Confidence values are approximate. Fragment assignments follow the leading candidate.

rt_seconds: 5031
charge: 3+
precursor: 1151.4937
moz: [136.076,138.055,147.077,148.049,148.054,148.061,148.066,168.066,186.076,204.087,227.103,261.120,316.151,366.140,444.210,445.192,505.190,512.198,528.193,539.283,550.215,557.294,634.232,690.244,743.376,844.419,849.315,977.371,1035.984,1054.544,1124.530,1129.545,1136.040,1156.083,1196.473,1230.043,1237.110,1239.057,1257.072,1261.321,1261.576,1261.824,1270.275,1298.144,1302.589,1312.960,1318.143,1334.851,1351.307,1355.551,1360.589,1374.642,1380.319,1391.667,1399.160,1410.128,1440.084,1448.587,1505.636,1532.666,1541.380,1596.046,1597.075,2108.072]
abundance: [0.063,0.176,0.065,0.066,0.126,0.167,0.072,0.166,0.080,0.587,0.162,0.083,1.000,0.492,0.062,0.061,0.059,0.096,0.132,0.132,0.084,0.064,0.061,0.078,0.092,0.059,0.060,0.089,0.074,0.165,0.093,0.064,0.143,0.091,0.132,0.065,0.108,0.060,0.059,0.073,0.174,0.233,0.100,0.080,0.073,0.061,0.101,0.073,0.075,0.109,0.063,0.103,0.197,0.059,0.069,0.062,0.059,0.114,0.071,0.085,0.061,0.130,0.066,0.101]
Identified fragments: 147.077 -> y(1), 261.120 -> y(2), 444.210 -> b(4), 505.190 -> y(4), 539.283 -> b(5)-H2O, 557.294 -> b(5), 634.232 -> y(5), 743.376 -> b(6), 844.419 -> b(7), 977.371 -> y(8), 1230.043 -> b(22)-NH3 2+, 1355.551 -> y(24) 2+, 1360.589 -> b(24) 2+, 1410.128 -> b(25) 2+, 1440.084 -> y(25)-NH3 2+, 1448.587 -> y(25) 2+, 1532.666 -> y(13)
Candidates, best first:
* DNLTLWTSDMQGDGEEQNKEALQ[Deamidated]DVEDENQ | weak
* DNLTLWTSDMQGDGEEQN[Deamidated]KEALQDVEDENQ | very weak
Same sequence; the site is what is uncertain.

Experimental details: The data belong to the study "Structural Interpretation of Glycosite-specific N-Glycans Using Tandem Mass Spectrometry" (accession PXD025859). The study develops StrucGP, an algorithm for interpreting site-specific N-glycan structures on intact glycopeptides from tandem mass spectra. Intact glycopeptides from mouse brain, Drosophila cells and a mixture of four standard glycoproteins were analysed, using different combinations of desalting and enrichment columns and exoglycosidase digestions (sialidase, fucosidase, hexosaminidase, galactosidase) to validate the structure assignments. Recorded for this sample: organism: Mus musculus; material: brain; treatment: hexosaminidase. Digestion enzyme: trypsin. Spectra from Orbitrap Fusion Lumos, fragmentation method HCD.